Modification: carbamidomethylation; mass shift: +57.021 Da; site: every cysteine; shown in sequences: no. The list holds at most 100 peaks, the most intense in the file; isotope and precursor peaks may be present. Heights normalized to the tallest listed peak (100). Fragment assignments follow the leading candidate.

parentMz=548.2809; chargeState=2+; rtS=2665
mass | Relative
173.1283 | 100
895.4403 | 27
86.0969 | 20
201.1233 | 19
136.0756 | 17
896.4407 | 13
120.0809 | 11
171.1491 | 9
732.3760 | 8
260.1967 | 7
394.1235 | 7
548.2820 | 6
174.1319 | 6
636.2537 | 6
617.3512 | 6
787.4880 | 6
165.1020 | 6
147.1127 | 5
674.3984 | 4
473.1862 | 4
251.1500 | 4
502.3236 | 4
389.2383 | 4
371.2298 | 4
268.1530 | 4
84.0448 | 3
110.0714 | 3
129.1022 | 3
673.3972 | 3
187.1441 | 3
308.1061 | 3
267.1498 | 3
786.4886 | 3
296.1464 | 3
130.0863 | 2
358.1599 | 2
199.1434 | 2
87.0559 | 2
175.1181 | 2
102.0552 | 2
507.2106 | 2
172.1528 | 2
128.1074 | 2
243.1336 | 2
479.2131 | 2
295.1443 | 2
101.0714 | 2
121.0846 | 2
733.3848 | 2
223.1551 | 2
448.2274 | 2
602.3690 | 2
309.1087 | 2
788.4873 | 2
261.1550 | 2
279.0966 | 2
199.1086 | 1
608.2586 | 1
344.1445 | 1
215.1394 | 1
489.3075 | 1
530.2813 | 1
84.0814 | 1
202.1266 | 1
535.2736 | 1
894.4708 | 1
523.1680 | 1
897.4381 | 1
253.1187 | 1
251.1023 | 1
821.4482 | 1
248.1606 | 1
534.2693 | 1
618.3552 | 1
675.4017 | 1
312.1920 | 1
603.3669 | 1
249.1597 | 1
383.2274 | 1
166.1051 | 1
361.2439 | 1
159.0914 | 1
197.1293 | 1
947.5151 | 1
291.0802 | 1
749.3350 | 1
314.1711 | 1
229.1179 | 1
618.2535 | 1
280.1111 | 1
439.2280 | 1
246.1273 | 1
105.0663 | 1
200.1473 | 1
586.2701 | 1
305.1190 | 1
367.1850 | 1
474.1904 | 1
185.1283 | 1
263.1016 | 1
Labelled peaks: 84.0448 = Imm-E-H2O; 84.0814 = Imm-K-NH3; 86.0969 = Imm-L/I; 102.0552 = Imm-E; 129.1022 = y1-H2O; 130.0863 = y1-NH3; 136.0756 = Imm-Y; 147.1127 = y1; 173.1283 = a2; 174.1319 = a2 13C; 201.1233 = b2; 202.1266 = b2 13C; 215.1394 = int IE-CO; 229.1179 = int DI; 243.1336 = int IE; 251.1023 = int YD-CO; 260.1967 = y2; 279.0966 = int YD; 344.1445 = int DDI; 358.1599 = int DIE; 371.2298 = y3-H2O; 389.2383 = y3; 394.1235 = int YDD; 448.2274 = y7^2+; 473.1862 = int DDIE; 474.1904 = int DDIE 13C; 479.2131 = b4; 502.3236 = y4; 507.2106 = int IYDD; 548.2820 = precursor^2+; 617.3512 = y5; 618.3552 = y5 13C; 732.3760 = y6; 733.3848 = y6 13C; 895.4403 = y7; 896.4407 = y7 13C; 897.4381 = y7 13C2
Candidate: SIYDDIEIK [0.99]
Modifications: none
Elemental formula: C49H78N10O18
Monoisotopic mass: 1094.5496 Da
Matched intensity: 69%
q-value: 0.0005
Protein match: Uncharacterized protein (PSYICH_LOCUS15751, A0A9P0GH83)
Position in protein: 70-78
Observed mass: 1094.547 Da
Residues whose order the peaks leave open: S1-I2

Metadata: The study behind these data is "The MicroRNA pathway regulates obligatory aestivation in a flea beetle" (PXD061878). The sample under study is from Psylliodes chrysocephalus. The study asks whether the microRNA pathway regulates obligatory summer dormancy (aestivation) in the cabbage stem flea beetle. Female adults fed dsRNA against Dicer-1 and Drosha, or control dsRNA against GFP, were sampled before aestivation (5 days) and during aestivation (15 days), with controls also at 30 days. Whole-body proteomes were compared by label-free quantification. Recorded for this sample: material: whole body, adult females (pool of 4). The enzyme used for digestion was trypsin. Mass spectrometer Q Exactive, fragmentation HCD.